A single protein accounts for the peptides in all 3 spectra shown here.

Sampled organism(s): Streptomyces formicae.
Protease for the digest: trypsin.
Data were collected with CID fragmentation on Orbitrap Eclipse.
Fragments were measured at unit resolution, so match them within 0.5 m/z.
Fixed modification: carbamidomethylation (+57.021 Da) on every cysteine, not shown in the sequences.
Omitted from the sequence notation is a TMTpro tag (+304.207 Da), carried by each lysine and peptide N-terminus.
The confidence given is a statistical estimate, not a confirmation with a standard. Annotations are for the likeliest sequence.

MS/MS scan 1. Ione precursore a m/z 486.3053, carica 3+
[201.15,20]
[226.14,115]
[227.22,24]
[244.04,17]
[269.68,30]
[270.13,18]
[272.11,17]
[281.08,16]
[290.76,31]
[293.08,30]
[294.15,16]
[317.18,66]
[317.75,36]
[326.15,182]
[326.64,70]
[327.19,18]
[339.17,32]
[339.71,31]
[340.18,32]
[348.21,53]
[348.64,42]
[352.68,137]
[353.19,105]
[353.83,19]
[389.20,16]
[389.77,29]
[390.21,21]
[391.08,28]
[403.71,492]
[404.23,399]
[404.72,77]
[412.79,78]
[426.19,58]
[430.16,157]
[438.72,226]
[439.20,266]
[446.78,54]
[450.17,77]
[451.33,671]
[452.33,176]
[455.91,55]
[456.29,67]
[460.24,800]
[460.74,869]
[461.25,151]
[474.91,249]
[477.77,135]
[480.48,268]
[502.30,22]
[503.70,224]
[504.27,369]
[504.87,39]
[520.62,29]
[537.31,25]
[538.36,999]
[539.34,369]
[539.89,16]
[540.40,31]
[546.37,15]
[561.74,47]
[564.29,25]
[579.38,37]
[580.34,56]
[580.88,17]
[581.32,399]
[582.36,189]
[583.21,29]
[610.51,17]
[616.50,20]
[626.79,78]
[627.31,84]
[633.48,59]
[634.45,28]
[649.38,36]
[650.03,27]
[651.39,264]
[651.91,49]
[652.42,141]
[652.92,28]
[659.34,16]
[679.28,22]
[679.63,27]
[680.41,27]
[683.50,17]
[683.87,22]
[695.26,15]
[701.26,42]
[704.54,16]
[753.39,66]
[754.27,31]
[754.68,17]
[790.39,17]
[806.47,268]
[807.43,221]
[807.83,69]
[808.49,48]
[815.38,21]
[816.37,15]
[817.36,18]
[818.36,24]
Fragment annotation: 226.14 is y1^2+ | 326.15 is y3^2+ | 403.71 is b4^2+ | 439.20 is y5^2+ | 451.33 is y1 | 452.33 is y1 M+1 | 460.74 is b5^2+ | 480.48 is precursor-H2O^3+ | 504.27 is b6^2+ | 538.36 is y2 | 539.34 is y2 M+1 | 581.32 is b2 | 582.36 is b2 M+1 | 651.39 is y3 | 806.47 is b4
Possible sequences:
#1 LYPQLSK: firm

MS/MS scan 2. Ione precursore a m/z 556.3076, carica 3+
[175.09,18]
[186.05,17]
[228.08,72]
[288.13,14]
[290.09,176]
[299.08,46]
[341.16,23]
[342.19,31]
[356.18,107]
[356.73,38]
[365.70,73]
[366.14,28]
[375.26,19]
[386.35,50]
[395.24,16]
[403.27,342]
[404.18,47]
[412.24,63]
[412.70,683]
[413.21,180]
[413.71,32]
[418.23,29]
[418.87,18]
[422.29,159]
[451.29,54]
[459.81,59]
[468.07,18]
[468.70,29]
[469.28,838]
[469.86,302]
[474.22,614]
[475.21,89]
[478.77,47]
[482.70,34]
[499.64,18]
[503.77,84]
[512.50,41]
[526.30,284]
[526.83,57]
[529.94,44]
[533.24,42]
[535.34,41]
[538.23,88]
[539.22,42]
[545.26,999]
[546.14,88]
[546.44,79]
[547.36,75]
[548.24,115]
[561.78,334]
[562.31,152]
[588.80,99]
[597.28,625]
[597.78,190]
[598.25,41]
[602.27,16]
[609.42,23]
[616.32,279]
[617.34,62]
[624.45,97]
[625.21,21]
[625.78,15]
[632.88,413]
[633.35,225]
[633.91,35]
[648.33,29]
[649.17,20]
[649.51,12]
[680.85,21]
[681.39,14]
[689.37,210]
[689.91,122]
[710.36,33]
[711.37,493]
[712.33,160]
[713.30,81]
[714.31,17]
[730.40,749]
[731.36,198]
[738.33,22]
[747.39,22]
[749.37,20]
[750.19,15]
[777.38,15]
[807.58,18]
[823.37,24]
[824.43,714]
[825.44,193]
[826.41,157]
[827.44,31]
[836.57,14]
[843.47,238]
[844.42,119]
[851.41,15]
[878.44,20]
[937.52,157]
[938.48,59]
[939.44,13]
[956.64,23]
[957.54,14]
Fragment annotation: 290.09 is y2 | 365.70 is y7^2+ | 403.27 is y3 | 404.18 is y3 M+1 | 413.21 is y8-H2O^2+ or b4^2+ | 422.29 is y8^2+ | 469.28 is b5^2+ | 474.22 is y4 | 475.21 is y4 M+1 | 478.77 is y9^2+ | 526.30 is b6^2+ | 545.26 is y5 | 546.14 is y5 M+1 | 548.24 is b2 | 561.78 is b7^2+ | 597.28 is b8^2+ | 616.32 is y6 | 632.88 is b9^2+ | 689.37 is b10^2+ | 711.37 is b3 | 712.33 is b3 M+1 | 730.40 is y7 | 731.36 is y7 M+1 | 824.43 is b4 | 825.44 is b4 M+1 | 843.47 is y8 | 844.42 is y8 M+1 | 937.52 is b5 | 956.64 is y9 | 957.54 is y9 M+1
Possible sequences:
#1 ENYLLNAAALDR: firm

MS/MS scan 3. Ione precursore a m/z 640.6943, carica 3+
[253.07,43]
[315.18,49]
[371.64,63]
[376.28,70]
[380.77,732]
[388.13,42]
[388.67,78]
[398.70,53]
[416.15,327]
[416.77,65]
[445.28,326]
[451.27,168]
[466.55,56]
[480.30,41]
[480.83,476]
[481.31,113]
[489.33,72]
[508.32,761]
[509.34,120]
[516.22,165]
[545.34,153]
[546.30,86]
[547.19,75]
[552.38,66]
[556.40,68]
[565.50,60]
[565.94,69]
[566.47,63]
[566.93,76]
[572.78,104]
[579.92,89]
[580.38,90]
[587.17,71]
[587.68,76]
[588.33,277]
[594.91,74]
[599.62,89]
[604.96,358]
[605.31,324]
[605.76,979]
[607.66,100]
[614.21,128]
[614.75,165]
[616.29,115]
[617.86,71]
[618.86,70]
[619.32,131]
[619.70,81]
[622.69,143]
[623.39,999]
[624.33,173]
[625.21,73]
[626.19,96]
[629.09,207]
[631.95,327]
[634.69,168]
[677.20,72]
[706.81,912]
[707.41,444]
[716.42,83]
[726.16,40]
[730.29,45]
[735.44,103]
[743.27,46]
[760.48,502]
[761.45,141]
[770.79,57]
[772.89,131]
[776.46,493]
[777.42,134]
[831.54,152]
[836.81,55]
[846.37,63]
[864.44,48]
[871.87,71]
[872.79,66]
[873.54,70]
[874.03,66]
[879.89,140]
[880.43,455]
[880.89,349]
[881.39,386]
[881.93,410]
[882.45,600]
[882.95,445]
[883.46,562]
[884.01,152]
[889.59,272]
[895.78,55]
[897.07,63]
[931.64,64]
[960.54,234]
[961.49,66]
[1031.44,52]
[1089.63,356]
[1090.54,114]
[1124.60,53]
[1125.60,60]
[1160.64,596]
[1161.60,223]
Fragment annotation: 376.28 is b1 | 380.77 is y4^2+ | 445.28 is b6^2+ | 451.27 is y1 | 480.83 is y6^2+ or b7^2+ | 489.33 is b2 | 508.32 is y2 | 509.34 is y2 M+1 | 516.22 is y7^2+ | 545.34 is b8^2+ | 572.78 is y8^2+ | 623.39 is y3 | 624.33 is y3 M+1 | 634.69 is precursor-H2O^3+ | 706.81 is b11^2+ | 716.42 is y11^2+ | 735.44 is b12^2+ | 760.48 is y4 | 761.45 is y4 M+1 | 772.89 is y12^2+ | 776.46 is b5 | 777.42 is b5 M+1 | 831.54 is y5 | 889.59 is b6 | 960.54 is y6 or b7 | 1089.63 is b8 | 1090.54 is b8 M+1 | 1160.64 is b9 | 1161.60 is b9 M+1
Possible sequences:
#1 ALGTEIAEAHDGK: firm

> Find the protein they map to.
Iron(III) dicitrate transport system, periplasmic iron-binding protein FecB (KY5_2361c, A0A291Q6N9).

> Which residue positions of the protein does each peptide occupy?
LYPQLSK (169-175), ENYLLNAAALDR (191-202), ALGTEIAEAHDGK (219-231).

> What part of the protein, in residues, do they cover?
Coverage by residue: 32 of 353 (9%).